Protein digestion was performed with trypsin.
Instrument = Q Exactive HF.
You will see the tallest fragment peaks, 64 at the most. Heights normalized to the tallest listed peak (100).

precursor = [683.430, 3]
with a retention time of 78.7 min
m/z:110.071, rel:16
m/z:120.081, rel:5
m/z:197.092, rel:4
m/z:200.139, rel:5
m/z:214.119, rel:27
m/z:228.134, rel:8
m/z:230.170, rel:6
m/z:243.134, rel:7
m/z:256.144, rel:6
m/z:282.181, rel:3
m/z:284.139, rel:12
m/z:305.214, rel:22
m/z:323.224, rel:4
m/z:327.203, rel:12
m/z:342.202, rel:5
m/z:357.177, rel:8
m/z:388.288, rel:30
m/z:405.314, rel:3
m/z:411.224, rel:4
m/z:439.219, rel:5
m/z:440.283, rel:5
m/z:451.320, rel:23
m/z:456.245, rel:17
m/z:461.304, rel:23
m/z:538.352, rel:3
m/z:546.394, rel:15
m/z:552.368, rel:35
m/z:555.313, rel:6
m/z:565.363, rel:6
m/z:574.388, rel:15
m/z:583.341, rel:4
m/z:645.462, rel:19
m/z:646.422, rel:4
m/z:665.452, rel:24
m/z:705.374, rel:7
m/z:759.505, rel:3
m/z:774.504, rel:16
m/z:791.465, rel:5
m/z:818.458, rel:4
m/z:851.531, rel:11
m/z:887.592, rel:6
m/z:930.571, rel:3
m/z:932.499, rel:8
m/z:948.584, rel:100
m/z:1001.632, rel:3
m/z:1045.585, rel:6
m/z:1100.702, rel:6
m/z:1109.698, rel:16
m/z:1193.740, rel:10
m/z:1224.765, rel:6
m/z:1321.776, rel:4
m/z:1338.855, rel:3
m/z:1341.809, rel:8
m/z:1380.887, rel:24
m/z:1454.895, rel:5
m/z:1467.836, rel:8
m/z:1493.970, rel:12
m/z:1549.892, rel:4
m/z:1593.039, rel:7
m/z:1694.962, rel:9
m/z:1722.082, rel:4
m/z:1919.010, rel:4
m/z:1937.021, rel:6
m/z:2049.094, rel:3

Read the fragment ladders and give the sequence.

The precursor's neutral mass is 2047.268 Da, given m/z 683.430 and charge 3+.

From the C-terminus, the y series, with water plus one proton (19.018) as its origin:
y1 451.320: +432.302 = K(+304.21)
y2 552.368: +101.048 = T
y3 665.452: +113.084 = L/I
y4 851.531: +186.079 = W
y5 948.584: +97.053 = P
y6 1380.887: +432.303 = K(+304.21)
y7 1493.970: +113.083 = L/I
y8 1593.039: +99.069 = V
y9 1722.082: +129.043 = E
Intact peptide (MH+) less the final y ion: 326.19 = unidentified residues

Starting from a proton (1.007), the b series reads from the N-terminus:
b2 214.119: +213.112 = a gap that fits G + R, or N + V (order open)
b3 327.203: +113.084 = L/I
b4 456.245: +129.042 = E
b5 555.313: +99.068 = V
b7 1100.702: +545.389 = a gap that fits K(+304.21) + L/I (order open)

Sequence with mass gaps: {213.112}LEVLK[TMTpro]PWLTK[TMTpro]. Any L could be I.

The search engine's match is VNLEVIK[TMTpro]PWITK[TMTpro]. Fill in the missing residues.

213.112 = VN (calculated 213.111)
Peptide mass: 2047.269 Da (calculated).

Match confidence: 0.99
Annotation: 451.32 y1 | 552.37 y2 | 665.45 y3 | 851.53 y4 | 948.58 y5 | 1380.89 y6 | 1493.97 y7 | 1593.04 y8 | 1722.08 y9 | 214.12 b2 | 327.20 b3 | 456.25 b4 | 555.31 b5 | 1100.70 b7 | 930.57 y5-H2O | 197.09 b2-NH3 | 439.22 b4-NH3 | 200.14 NL-CO internal | 228.13 NL internal | 243.13 LE internal | 256.14 PW-CO internal | 284.14 PW internal | 342.20 LEV internal | 357.18 NLE internal | 546.39 IK[TMTpro] internal | 645.46 VIK[TMTpro] internal | 774.50 EVIK[TMTpro] internal | 305.21 cleaved tag